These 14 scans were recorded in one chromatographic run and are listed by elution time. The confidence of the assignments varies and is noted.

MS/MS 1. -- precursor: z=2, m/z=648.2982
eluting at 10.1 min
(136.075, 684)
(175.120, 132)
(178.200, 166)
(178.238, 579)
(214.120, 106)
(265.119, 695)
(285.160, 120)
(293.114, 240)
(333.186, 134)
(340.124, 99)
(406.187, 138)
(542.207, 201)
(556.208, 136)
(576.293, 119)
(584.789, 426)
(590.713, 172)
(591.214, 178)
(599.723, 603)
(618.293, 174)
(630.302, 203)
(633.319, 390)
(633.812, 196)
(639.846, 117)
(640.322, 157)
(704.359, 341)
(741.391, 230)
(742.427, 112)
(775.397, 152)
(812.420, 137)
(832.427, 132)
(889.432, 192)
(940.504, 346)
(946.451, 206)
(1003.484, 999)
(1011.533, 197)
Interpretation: YEGGGGAAGGLDGSK
Posterior probability: 99%
Modifications: none; Matched intensity: 47%; Bonds covered: 9 of 14; Observed mass: 1294.582 Da
What each peak is: 406.187 (y4), 576.293 (y6), 633.319 (y7), 704.359 (y8), 775.397 (y9), 832.427 (y10), 889.432 (y11), 946.451 (y12), 1003.484 (y13), 293.114 (b2), 265.119 (a2), 136.075 (Imm-Y)

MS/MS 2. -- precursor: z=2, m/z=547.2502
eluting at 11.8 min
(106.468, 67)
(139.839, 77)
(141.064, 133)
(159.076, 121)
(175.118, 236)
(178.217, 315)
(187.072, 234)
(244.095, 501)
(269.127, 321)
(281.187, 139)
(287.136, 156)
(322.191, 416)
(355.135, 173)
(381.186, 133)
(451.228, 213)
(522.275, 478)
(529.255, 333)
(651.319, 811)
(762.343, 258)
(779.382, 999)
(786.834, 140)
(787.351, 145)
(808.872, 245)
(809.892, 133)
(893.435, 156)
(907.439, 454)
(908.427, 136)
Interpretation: ADGAQEAEFR
Posterior probability: 99%
Modifications: none; Matched intensity: 65%; Bonds covered: 8 of 9; Observed mass: 1092.486 Da
What each peak is: 175.118 (y1), 322.191 (y2), 451.228 (y3), 522.275 (y4), 651.319 (y5), 779.382 (y6), 907.439 (y8), 187.072 (b2), 244.095 (b3), 762.343 (y6-NH3), 381.186 (y6-H2O(2+)), 159.076 (a2)

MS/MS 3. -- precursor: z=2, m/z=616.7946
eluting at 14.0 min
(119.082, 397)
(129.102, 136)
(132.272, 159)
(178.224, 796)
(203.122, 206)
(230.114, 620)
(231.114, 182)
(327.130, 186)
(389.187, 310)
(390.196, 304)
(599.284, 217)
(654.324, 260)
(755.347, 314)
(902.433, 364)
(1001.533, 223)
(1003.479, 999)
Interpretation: TQTFTTYQDK
Posterior probability: 90%
Modifications: none; Matched intensity: 48%; Bonds covered: 4 of 9; Observed mass: 1231.575 Da
What each peak is: 390.196 (y3), 755.347 (y6), 902.433 (y7), 1003.479 (y8), 230.114 (b2), 129.102 (y1-H2O)

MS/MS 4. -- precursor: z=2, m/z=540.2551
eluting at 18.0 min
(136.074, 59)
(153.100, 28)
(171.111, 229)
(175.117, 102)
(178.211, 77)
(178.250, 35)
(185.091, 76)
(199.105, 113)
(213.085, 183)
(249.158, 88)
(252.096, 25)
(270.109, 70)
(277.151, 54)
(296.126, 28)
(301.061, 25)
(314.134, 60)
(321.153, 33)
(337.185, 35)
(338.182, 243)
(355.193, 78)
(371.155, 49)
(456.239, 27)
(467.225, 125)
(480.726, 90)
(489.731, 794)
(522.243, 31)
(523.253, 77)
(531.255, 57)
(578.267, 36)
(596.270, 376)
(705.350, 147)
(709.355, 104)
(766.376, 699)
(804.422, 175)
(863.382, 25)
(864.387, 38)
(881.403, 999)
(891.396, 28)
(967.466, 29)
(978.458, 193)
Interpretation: TPDGLEEYR
Posterior probability: 99%
Modifications: none; Matched intensity: 79%; Bonds covered: 8 of 8; Observed mass: 1078.496 Da
What each peak is: 175.117 (y1), 338.182 (y2), 467.225 (y3), 596.270 (y4), 709.355 (y5), 766.376 (y6), 881.403 (y7), 978.458 (y8), 489.731 (y8(2+)), 199.105 (b2), 314.134 (b3), 371.155 (b4), 321.153 (y2-NH3), 578.267 (y4-H2O), 863.382 (y7-H2O), 864.387 (y7-NH3), 480.726 (y8-H2O(2+)), 296.126 (b3-H2O), 171.111 (a2), 531.255 (p-H2O(2+)), 270.109 (internal PDG), 136.074 (Imm-Y)

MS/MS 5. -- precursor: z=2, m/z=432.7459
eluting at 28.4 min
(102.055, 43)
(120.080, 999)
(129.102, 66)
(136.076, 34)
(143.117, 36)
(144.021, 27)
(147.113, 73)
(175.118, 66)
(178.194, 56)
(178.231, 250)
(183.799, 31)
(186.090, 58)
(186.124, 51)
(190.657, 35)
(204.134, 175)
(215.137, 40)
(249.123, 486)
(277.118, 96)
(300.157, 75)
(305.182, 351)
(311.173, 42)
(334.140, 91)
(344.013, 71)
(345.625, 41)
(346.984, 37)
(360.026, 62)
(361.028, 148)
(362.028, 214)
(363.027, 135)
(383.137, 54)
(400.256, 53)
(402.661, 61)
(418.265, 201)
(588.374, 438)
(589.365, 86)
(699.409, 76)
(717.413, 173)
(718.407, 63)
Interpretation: FEGILTGK
Posterior probability: 99%
Modifications: none; Matched intensity: 68%; Bonds covered: 7 of 7; Observed mass: 863.477 Da
What each peak is: 147.113 (y1), 204.134 (y2), 305.182 (y3), 418.265 (y4), 588.374 (y6), 717.413 (y7), 277.118 (b2), 334.140 (b3), 129.102 (y1-H2O), 186.124 (y2-H2O), 400.256 (y4-H2O), 699.409 (y7-H2O), 249.123 (a2), 215.137 (internal LT), 300.157 (internal EGI), 102.055 (Imm-E), 120.080 (Imm-F)

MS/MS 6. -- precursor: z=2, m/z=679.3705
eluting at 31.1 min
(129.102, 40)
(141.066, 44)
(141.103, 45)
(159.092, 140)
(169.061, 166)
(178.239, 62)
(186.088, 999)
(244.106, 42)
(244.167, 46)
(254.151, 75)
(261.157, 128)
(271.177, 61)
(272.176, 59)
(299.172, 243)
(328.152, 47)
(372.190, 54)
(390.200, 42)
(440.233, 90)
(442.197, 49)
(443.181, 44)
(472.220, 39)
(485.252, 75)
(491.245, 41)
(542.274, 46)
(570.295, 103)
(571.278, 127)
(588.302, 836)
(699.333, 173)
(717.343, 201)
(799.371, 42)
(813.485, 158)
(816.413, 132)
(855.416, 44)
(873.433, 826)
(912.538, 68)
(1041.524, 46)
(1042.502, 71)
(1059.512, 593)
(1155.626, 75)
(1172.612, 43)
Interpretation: TTGGEVGAVASLAPK
Posterior probability: 90%
Modifications: none; Matched intensity: 6%; Bonds covered: 4 of 14; Observed mass: 1356.726 Da
What each peak is: 244.167 (y2), 813.485 (y9), 912.538 (y10), 1155.626 (y13), 129.102 (y1-H2O)
Probable second peptide in the scan: ANIWGVEPTENK (2+), giving 186.088 (b2), 261.157 (y2), 299.172 (b3), 390.200 (y3), 485.252 (b4), 491.245 (y4), 542.274 (b5), 588.302 (y5), 717.343 (y6), 816.413 (y7), 873.433 (y8), 1059.512 (y9)

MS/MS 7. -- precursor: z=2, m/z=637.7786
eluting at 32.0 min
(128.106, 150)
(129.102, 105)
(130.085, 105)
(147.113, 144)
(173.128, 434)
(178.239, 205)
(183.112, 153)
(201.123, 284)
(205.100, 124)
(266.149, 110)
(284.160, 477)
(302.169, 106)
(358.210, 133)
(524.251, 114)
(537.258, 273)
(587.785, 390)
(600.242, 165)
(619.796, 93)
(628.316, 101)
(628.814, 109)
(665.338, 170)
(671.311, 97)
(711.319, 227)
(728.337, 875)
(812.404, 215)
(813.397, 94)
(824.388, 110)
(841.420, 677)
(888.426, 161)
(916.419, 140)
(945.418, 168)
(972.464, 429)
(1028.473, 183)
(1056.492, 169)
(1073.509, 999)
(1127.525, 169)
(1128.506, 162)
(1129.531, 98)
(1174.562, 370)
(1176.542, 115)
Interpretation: MDSEFFNTAGR
Posterior probability: 90%
Modifications: none; Matched intensity: 6%; Bonds covered: 3 of 10; Observed mass: 1273.543 Da
What each peak is: 665.338 (y6), 812.404 (y7), 1028.473 (y9)

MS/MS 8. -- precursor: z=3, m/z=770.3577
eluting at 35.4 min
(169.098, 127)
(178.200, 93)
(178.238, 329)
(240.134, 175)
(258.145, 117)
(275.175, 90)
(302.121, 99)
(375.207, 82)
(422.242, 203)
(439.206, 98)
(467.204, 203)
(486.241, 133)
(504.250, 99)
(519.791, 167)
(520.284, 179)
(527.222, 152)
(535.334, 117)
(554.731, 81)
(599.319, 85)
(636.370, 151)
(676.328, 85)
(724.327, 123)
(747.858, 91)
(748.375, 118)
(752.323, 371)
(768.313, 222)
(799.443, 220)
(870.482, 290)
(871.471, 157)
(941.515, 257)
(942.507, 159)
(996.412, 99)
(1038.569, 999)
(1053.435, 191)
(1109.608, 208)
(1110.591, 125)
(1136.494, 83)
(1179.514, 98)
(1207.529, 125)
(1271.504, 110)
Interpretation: ANSGHPGMPM[Oxidation]GM[Oxidation]APAAYTLFQK
Posterior probability: 65%
Alternatives: ANSGHPGM[Oxidation]PMGM[Oxidation]APAAYTLFQK [35%]
Observed mass: 2308.051 Da
What each peak is, assuming the first: 275.175 (y2), 422.242 (y3), 535.334 (y4), 636.370 (y5), 799.443 (y6), 870.482 (y7), 941.515 (y8), 1038.569 (y9), 519.791 (y9(2+)), 1109.608 (y10), 467.204 (b5), 752.323 (b8), 996.412 (b10), 1053.435 (b11), 527.222 (b11(2+)), 1271.504 (b13), 258.145 (y2-NH3), 439.206 (a5), 724.327 (a8), 169.098 (internal AP), 302.121 (internal PM[Oxidation]G), 504.250 (internal PAAYT)

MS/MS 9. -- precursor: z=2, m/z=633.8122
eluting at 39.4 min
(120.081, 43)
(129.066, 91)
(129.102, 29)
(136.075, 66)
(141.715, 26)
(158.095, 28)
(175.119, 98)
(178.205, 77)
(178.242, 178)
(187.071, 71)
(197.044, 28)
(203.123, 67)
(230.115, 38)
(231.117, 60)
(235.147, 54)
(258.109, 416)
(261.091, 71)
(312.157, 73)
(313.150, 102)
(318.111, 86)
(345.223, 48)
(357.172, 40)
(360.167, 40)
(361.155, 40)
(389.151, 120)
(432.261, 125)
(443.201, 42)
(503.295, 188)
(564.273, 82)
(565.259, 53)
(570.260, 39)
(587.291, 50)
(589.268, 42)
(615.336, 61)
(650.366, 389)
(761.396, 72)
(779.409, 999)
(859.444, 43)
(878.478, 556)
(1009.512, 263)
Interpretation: AGEMVEFASGLR
Posterior probability: 99%
Modifications: none; Matched intensity: 77%; Bonds covered: 9 of 11; Observed mass: 1265.610 Da
What each peak is: 175.119 (y1), 345.223 (y3), 432.261 (y4), 503.295 (y5), 650.366 (y6), 779.409 (y7), 878.478 (y8), 1009.512 (y9), 129.066 (b2), 258.109 (b3), 389.151 (b4), 158.095 (y1-NH3), 761.396 (y7-H2O), 230.115 (a3), 361.155 (a4), 187.071 (internal GE), 203.123 (internal MV-CO), 231.117 (internal MV), 261.091 (internal EM), 318.111 (internal GEM), 120.081 (Imm-F)

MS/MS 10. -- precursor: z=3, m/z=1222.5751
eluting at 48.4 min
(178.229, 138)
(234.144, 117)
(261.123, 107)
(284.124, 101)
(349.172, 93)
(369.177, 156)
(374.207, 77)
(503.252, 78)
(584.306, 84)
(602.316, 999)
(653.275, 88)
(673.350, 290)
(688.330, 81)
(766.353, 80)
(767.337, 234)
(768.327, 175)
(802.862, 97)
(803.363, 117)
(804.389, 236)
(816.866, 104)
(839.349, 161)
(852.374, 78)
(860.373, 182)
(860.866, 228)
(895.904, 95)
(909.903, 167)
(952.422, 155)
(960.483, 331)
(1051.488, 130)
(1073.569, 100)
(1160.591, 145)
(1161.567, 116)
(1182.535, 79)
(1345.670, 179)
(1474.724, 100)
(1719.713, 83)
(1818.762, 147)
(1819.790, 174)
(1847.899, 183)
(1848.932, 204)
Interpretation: DAPGETMHIVMNHDGNVPYLEGQSIGVMAP[Oxidation]GVDAK
Posterior probability: 90%
Modifications: oxidation on P30; Matched intensity: 66%; Bonds covered: 15 of 34; Observed mass: 3664.703 Da
What each peak is: 602.316 (y6), 673.350 (y7), 804.389 (y8), 960.483 (y10), 1073.569 (y11), 1160.591 (y12), 1345.670 (y14), 1474.724 (y15), 1847.899 (y18), 284.124 (b3), 839.349 (b8), 952.422 (b9), 1051.488 (b10), 1182.535 (b11), 1719.713 (b16), 860.373 (b16(2+)), 1818.762 (b17), 909.903 (b17(2+)), 584.306 (y6-H2O), 261.123 (internal PY), 374.207 (internal PYL), 503.252 (internal PYLE), 653.275 (internal PGETMH), 688.330 (internal PYLEGQ)

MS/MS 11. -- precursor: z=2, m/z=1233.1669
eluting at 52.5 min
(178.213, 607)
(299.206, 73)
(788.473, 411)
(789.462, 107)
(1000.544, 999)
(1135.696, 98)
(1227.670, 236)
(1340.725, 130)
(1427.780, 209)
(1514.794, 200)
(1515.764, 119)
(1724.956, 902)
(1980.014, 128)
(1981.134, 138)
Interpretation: AVLSDPSAPLSSINIPDGATVSVVR
Posterior probability: 90%
Modifications: none; Matched intensity: 68%; Bonds covered: 6 of 24; Observed mass: 2464.319 Da
What each peak is: 788.473 (y8), 1000.544 (y10), 1227.670 (y12), 1427.780 (y14), 1514.794 (y15), 1724.956 (y17)

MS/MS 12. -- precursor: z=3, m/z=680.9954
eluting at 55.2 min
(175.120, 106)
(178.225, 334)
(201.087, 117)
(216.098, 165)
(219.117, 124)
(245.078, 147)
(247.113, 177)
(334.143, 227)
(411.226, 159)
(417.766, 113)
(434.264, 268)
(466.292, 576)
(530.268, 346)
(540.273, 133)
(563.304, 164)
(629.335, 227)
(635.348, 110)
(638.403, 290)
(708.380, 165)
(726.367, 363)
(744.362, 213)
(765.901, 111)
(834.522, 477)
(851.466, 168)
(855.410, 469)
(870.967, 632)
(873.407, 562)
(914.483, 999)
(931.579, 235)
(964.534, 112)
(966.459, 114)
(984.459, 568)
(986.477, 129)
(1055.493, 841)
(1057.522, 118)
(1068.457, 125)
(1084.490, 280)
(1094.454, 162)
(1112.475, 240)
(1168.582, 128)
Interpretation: M[Oxidation]VSPVVDEIAEEYESSIK
Posterior probability: 99%
Modifications: oxidation on M1; Matched intensity: 50%; Bonds covered: 12 of 17; Observed mass: 2039.964 Da
What each peak is: 434.264 (y4), 563.304 (y5), 726.367 (y6), 855.410 (y7), 984.459 (y8), 1055.493 (y9), 1168.582 (y10), 247.113 (b2), 334.143 (b3), 530.268 (b5), 629.335 (b6), 744.362 (b7), 873.407 (b8), 986.477 (b9), 1057.522 (b10), 966.459 (y8-H2O), 219.117 (a2), 201.087 (internal AE), 245.078 (internal DE), 411.226 (internal PVVD)

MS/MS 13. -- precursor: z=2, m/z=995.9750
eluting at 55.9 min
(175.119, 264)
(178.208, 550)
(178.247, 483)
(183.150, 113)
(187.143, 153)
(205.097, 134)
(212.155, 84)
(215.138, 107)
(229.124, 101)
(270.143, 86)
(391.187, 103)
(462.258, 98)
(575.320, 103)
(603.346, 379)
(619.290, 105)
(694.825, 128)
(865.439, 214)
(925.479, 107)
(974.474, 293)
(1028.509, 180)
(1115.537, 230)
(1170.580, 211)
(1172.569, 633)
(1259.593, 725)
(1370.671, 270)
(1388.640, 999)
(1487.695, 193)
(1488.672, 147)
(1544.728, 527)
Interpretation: FGIEGVESGSYFDVLSER
Posterior probability: 99%
Modifications: none; Matched intensity: 57%; Bonds covered: 10 of 17; Observed mass: 1989.935 Da
What each peak is: 175.119 (y1), 603.346 (y5), 865.439 (y7), 1028.509 (y8), 1115.537 (y9), 1172.569 (y10), 1259.593 (y11), 1388.640 (y12), 694.825 (y12(2+)), 1544.728 (y14), 205.097 (b2)

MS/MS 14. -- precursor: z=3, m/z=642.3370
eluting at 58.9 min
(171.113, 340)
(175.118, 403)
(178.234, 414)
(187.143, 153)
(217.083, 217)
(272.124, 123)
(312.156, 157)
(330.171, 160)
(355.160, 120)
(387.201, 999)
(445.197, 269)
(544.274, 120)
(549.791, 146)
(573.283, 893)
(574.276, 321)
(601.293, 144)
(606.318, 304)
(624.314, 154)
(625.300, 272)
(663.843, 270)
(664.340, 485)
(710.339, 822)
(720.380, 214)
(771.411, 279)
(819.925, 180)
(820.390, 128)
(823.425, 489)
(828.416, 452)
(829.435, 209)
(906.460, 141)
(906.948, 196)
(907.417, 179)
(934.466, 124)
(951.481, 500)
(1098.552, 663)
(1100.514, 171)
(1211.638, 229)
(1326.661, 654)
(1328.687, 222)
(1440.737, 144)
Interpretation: LGVDTIDLFQLHWPDR
Posterior probability: 99%
Modifications: none; Matched intensity: 65%; Bonds covered: 13 of 15; Observed mass: 1923.989 Da
What each peak is: 175.118 (y1), 387.201 (y3), 573.283 (y4), 710.339 (y5), 823.425 (y6), 951.481 (y7), 1098.552 (y8), 1211.638 (y9), 606.318 (y9(2+)), 1326.661 (y10), 663.843 (y10(2+)), 720.380 (y11(2+)), 828.416 (y13(2+)), 906.460 (y15(2+)), 171.113 (b2), 934.466 (y7-NH3), 217.083 (internal DT), 272.124 (internal GVD), 445.197 (internal DTID)

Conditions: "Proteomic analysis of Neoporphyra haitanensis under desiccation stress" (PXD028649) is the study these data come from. The sample originates from Pyropia haitanensis. Sample conditions: material: thalli; treatment: desiccation to 5% relative water content. enzyme=trypsin. The peptide ions were fragmented by HCD; the mass spectrometer was Orbitrap Fusion Lumos.